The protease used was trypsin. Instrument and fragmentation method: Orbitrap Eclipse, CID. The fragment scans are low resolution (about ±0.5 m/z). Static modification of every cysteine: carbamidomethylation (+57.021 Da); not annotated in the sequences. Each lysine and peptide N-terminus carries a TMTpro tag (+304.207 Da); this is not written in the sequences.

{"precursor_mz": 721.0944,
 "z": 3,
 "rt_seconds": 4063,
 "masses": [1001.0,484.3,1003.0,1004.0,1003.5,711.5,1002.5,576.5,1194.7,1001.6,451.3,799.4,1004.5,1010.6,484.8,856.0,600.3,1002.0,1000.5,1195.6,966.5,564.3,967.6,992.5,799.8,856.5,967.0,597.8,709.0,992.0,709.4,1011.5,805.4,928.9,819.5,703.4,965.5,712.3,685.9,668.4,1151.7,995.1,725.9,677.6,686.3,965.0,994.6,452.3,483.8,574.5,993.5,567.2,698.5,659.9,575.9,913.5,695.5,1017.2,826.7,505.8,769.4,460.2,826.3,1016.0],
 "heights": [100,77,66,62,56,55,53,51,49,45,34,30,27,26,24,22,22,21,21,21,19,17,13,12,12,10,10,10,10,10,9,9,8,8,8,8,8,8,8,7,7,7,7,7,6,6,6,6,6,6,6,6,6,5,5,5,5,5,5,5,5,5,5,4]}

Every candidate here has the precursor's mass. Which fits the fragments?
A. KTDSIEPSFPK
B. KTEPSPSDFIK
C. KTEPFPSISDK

B
Matched b and y ions: 3 for A, 17 for B and 7 for C.

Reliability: almost certain
Ions assigned:
451.3 → y1
452.3 → y1 isotope
484.3 → b3++
505.8 → y6++
564.3 → y2
576.5 → b5++
597.8 → y8++
668.4 → b7++
709.4 → a1
711.5 → y3
712.3 → y3 isotope
725.9 → b8++
799.4 → b9++
856.0 → b10++
913.5 → y5
1010.6 → y6
1011.5 → y6 isotope
1151.7 → b5
1194.7 → y8
1195.6 → y8 isotope